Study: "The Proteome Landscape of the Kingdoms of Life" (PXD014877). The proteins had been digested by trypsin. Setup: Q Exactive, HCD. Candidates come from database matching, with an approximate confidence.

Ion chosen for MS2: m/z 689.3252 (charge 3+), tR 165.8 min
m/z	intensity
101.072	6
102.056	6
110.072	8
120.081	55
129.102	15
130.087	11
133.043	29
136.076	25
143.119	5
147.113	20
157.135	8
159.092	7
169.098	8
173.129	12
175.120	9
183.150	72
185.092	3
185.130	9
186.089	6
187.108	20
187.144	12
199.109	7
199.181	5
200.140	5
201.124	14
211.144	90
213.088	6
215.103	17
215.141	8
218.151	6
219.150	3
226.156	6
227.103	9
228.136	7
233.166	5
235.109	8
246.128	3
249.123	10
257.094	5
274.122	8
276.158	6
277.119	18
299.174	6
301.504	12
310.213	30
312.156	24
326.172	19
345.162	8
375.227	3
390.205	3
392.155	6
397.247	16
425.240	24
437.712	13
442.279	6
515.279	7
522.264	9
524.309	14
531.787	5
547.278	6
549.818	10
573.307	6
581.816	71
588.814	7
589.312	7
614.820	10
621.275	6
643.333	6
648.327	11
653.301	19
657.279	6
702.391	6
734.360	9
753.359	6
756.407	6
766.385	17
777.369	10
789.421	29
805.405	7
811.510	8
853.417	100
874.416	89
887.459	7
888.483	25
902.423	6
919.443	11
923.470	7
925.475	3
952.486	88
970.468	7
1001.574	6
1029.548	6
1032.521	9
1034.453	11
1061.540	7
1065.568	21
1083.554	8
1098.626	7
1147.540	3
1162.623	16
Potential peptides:
  FELAC(+57.02)LANLC(+57.02)PETAEEAK (99%)
PTMs: carbamidomethylation on C5 and carbamidomethylation on C10
Calculated monoisotopic mass: 2064.9496 Da
Mass error: +2.0 ppm
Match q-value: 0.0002
Source protein: DNA-directed RNA polymerase II subunit RPB4 (POLR2D, A0A8V0ZXZ8)
Protein's organism: Gallus gallus
Precursor neutral mass: 2064.954 Da
Annotation: 102.056 = immonium E; 120.081 = immonium F; 129.102 = y1-18; 130.087 = y1-17; 133.043 = immonium C(cam); 147.113 = y1; 200.140 = y2-18; 201.124 = y2-17; 218.151 = y2; 249.123 = a2; 277.119 = b2; 299.174 = internal-LAN; 345.162 = internal-LAC(+57.02); 390.205 = b3; 437.712 = y8^2; 547.278 = y5; 621.275 = b5; 648.327 = y6; 657.279 = internal-PETAEE; 734.360 = b6; 777.369 = y7; 805.405 = b7; 874.416 = y8; 902.423 = b8-17; 919.443 = b8; 1032.521 = b9; 1034.453 = y9; 1147.540 = y10
Likely also present: VDPLVSLMM(+15.99)VEK, charge 2, m/z 688.86; its peaks: 215.103 = b2; 276.158 = y2; 312.156 = b3; 375.227 = y3; 425.240 = b4; 522.264 = y4; 524.309 = b5; 653.301 = y5; 766.385 = y6; 853.417 = y7; 952.486 = y8; 1162.623 = y10